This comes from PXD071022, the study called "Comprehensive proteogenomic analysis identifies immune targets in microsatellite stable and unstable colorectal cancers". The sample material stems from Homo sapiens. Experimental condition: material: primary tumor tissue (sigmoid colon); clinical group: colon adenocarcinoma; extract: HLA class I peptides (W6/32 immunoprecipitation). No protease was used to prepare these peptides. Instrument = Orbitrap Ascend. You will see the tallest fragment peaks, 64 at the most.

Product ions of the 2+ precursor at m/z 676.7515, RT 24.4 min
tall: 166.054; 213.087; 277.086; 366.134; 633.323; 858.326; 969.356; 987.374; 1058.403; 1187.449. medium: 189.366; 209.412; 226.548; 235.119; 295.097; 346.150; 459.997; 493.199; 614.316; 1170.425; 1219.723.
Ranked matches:
#1 HPEDSEYEAEM[+15.9949], probability 99%
PTMs: oxidation on M11
Calculated mass: 1351.4874 Da
Backbone bonds with an ion: 5 of 10
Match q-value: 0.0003
Protein: Ubiquitin carboxyl-terminal hydrolase 16 (USP16, Q9Y5T5)
Location: 475-485
Taxon: Homo sapiens
Neutral mass: 1351.488 Da
Fragment ions:
166.05,y1+
235.12,b2+
277.09,y2-H2O+
295.10,y2+
346.15,b3-H2O+
366.13,y3+
858.33,b7+
969.36,b8-H2O+
987.37,b8+
1058.40,b9+
1187.45,b10+